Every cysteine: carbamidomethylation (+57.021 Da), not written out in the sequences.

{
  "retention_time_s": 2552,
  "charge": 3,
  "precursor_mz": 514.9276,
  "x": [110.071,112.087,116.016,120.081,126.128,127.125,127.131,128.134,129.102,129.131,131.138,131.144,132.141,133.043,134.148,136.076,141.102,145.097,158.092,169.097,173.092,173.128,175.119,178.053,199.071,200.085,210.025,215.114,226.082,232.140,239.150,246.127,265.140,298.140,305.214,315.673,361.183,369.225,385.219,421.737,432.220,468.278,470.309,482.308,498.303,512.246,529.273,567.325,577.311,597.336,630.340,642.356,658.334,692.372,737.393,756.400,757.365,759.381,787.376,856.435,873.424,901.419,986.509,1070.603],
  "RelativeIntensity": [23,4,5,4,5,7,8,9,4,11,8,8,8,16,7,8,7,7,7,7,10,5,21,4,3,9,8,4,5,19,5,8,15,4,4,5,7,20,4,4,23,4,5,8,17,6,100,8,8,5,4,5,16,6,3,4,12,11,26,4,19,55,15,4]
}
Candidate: VRELCENLPAEGR (secure)
Mods: only the fixed ones; Formula: C63H107N21O22S; Error: -0.7 ppm; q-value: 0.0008; Protein: Serine/threonine-protein phosphatase 2A 65 kDa regulatory subunit A beta isoform (Ppp2r1b, Q7TNP2); Taxon: Mus musculus; Precursor neutral mass: 1541.761 Da; Stretches of unproven order: V1-E3
Assignments:
- y1, 175.119
- y2, 232.140
- y3, 361.183
- y4, 432.220
- y5, 529.273
- y5++, 265.140
- y6, 642.356
- y7, 756.400
- b3, 385.219
- b4, 498.303
- b5, 658.334
- b6, 787.376
- b7, 901.419
- y1-NH3, 158.092
- y2-NH3, 215.114
- y5-NH3, 512.246
- b2-NH3, 239.150
- b2-NH3++, 120.081
- a4, 470.309
- a5, 630.340
- a6, 759.381
- a7, 873.424
- internal-PA-CO, 141.102
- internal-PA, 169.097
- internal-PAE, 298.140
- R-NH3 immonium, 112.087
- C(cam) immonium, 133.043

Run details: Species in the dataset: Acyrthosiphon pisum and Mus musculus. Sample details: material: tissue membrane protein fraction (pooled TMT mix of six tissues); tmt channels: kidney, heart, brain, liver, brown adipose tissue, white adipose tissue (2 replicates each), tissue mixture; extract: SDC-ACE enriched de-palmitoylated peptides; method: TMTpro labelling, high pH RP fractionation, Orbitrap Exploris 480, HCD; fraction: high pH fraction 03. Peptides were produced with trypsin as the protease. Precursors were fragmented using HCD.